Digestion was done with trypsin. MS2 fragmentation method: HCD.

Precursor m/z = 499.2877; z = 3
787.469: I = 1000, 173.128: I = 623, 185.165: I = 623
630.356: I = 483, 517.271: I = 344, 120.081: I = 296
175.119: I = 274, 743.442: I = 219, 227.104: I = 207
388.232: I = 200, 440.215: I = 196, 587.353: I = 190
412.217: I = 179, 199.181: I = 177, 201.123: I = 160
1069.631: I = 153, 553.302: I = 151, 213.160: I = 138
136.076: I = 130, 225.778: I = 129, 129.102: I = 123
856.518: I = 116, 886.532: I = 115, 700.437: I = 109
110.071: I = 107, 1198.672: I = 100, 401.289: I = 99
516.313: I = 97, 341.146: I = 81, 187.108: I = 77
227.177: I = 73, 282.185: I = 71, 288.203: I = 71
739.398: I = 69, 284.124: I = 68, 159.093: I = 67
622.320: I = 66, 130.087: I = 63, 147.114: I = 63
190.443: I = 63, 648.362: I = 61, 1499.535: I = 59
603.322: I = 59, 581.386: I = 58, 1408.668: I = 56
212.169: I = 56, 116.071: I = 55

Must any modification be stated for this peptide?
No.

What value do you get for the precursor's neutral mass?
The neutral mass is 1494.841 Da, from (m/z − 1.00728) × 3.

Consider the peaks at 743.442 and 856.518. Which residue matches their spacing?
Peak-to-peak difference 113.076; matches leucine or isoleucine (L/I), residue mass 113.084.

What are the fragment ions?
y1 +R (175.119); y3 +NV (388.232); y4 +E (517.271); y5 +L (630.356); y6 +L (743.442); y7 +L (856.518); y10 +GGV (1069.631); y11 +E (1198.672); y12^2 +P (648.362); b2 +SL (201.123); b7-H2O (622.320); a2 (173.128); PEG internal (284.124); PEGG internal (341.146); PEGGV internal (440.215)

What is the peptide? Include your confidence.
SLPEGGVLLLENVR
Estimated confidence: 0.99